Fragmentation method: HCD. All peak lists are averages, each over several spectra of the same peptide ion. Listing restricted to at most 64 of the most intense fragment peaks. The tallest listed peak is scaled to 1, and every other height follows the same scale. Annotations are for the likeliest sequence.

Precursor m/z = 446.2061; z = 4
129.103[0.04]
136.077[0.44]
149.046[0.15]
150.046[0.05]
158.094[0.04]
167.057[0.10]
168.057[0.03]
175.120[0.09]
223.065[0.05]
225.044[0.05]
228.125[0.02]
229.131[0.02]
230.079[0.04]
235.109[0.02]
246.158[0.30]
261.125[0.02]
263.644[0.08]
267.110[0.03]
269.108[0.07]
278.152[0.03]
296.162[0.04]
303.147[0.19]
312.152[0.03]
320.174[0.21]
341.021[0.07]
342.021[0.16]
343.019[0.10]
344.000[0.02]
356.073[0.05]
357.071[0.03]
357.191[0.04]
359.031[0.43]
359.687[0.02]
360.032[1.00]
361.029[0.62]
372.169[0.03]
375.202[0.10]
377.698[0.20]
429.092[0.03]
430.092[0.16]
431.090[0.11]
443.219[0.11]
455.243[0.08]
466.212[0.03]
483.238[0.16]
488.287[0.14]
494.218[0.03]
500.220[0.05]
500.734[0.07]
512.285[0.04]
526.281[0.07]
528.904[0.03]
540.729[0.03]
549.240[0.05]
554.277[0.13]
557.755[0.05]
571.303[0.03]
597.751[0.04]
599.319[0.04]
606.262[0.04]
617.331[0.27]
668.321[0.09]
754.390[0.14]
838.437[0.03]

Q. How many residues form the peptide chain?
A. Residues: 14.

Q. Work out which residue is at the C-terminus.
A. Arginine, i.e. R.

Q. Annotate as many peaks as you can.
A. 175.120 is y1 +R | 246.158 is y2 +A | 375.202 is y3 +E | 488.287 is y4 +L | 617.331 is y5 +E | 754.390 is y6 +H | 377.698 is y6^2+ | 443.219 is y7^2+ +M | 500.734 is y8^2+ +D | 557.755 is y9^2+ +N | 372.169 is y9^3+ | 320.174 is b2 +YR | 483.238 is b3 +Y | 554.277 is b4 +A | 668.321 is b5 +N | 158.094 is y1-NH3 | 229.131 is y2-NH3 | 357.191 is y3-H2O | 599.319 is y5-H2O | 549.240 is y9-NH3^2+ | 606.262 is y10-NH3^2+ | 303.147 is b2-NH3 | 466.212 is b3-NH3 | 455.243 is a3 | 526.281 is a4 | 230.079 is internal-ND | 235.109 is internal-YA | 267.110 is internal-HE | 269.108 is internal-MH | 136.077 is immonium Y

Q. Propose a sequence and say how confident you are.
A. YRYANNDMHELEAR
Conf.: 99%

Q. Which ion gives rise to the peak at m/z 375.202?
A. It is y3 at m/z 375.202: the last 3 residues (EAR), charge 1+.

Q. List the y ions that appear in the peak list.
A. y1, y2, y3, y4, y5, y6, y7, y8 and y9.

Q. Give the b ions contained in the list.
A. b2, b3, b4 and b5.